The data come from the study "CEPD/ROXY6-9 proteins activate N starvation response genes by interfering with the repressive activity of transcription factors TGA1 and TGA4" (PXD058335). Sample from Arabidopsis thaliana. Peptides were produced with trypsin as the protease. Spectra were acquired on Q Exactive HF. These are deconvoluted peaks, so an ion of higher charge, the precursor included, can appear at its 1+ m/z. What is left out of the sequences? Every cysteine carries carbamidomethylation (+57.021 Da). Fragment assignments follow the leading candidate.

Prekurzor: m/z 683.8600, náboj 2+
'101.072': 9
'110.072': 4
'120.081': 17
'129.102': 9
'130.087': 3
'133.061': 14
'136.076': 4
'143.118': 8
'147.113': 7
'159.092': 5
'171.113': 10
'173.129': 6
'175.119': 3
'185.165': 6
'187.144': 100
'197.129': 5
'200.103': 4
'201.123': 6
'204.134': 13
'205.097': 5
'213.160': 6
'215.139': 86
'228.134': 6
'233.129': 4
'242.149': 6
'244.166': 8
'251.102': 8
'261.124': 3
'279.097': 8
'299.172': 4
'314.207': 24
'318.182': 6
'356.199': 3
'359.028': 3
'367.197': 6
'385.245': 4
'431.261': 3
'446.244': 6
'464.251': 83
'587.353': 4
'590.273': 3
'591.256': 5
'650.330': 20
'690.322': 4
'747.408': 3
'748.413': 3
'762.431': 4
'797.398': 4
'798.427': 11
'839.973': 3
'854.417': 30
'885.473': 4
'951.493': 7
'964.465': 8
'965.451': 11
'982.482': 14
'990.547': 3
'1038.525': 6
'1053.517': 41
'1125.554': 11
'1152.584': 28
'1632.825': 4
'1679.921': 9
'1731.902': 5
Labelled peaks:
- y1 +K, 147.113
- y2 +G, 204.134
- y3 +Y, 367.197
- y4 +P, 464.251
- y5 +W, 650.330
- y6 +F, 797.398
- y7 +G, 854.417
- y8 +Q, 982.482
- y9 +A, 1053.517
- y10 +V, 1152.584
- b2 +TL, 215.139
- b3 +V, 314.207
- b4 +A, 385.245
- y1-H2O, 129.102
- y1-NH3, 130.087
- y8-NH3, 965.451
- b2-H2O, 197.129
- a2, 187.144
- int(VA-CO), 143.118
- int(VA), 171.113
- int(LV-CO), 185.165
- int(AQ), 200.103
- int(GF), 205.097
- int(LV), 213.160
- int(PY-CO), 233.129
- int(PY), 261.124
- int(VAQ), 299.172
- immonium Q, 101.072
- immonium F, 120.081
- immonium Y, 136.076
- immonium W, 159.092
Sequence: TLVAQGFWPYGK - 99%
Mods: none | Elemental formula: C67H95N15O16 | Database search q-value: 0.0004 | Order not fixed by the main ion series: T1-L2